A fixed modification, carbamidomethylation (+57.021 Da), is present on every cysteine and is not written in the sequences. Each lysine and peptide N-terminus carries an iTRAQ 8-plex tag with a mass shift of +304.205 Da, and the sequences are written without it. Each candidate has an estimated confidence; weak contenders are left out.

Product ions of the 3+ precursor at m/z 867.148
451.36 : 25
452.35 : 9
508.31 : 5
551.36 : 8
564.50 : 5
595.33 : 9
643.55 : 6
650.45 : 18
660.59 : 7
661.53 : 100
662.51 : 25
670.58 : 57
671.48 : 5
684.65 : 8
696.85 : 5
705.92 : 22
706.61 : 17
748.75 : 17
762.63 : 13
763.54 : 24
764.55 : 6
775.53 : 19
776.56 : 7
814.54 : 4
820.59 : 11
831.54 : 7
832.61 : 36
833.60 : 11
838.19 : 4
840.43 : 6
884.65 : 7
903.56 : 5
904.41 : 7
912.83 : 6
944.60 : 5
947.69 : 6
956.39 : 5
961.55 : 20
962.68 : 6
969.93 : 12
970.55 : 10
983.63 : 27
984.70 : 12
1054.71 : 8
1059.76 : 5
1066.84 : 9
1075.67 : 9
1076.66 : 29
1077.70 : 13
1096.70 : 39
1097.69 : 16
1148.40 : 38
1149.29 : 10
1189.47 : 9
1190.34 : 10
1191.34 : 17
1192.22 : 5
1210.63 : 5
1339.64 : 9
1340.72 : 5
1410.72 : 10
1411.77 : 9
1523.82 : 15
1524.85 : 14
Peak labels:
| m/z | ion |
|---|---|
| 451.36 | y1 |
| 564.50 | y2 |
| 661.53 | y3 |
| 775.53 | y4 |
| 832.61 | y5 |
| 961.55 | y6 |
| 1076.66 | y7 |
| 595.33 | y8++ |
| 551.36 | b2 |
| 650.45 | b3 |
| 763.54 | b4 |
| 820.59 | b5 |
| 983.63 | b6 |
| 1096.70 | b7 |
| 1210.63 | b8 |
| 1339.64 | b9 |
| 670.58 | b9++ |
| 1410.72 | b10 |
| 705.92 | b10++ |
| 1523.82 | b11 |
| 762.63 | b11++ |
| 884.65 | b13++ |
| 969.93 | b15++ |
| 643.55 | y3-H2O |
| 814.54 | y5-H2O |
| 944.60 | y6-NH3 |
| 696.85 | b10-H2O++ |
| 662.51 | y3 iso1 |
| 764.55 | b4 iso1 |
| 776.56 | y4 iso1 |
| 833.60 | y5 iso1 |
| 962.68 | y6 iso1 |
| 984.70 | b6 iso1 |
| 1077.70 | y7 iso1 |
| 1097.69 | b7 iso1 |
| 1340.72 | b9 iso1 |
| 1411.77 | b10 iso1 |
| 1524.85 | b11 iso1 |
Possible identities: {"M[Oxidation]VVLGYINEAIDEGNPLK": 0.99}
Modifications: oxidation on M1
Chemical formula: C102[13C]14H191N27[15N]2O35S
Monoisotopic mass: 2598.4188 Da
Explained intensity: 73%
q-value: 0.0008
Neutral mass: 2598.422 Da

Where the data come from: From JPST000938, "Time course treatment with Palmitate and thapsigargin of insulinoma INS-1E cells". This sample is of Rattus rattus origin. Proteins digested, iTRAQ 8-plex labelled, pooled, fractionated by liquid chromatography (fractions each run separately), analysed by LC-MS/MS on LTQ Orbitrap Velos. Experimental condition: material: INS-1E insulinoma cells; strain: INS-1E. The proteins had been digested by trypsin. For these measurements the instrument was LTQ Orbitrap Velos and fragmentation was done by CID. MS2 resolution: low (0.5 m/z tolerance).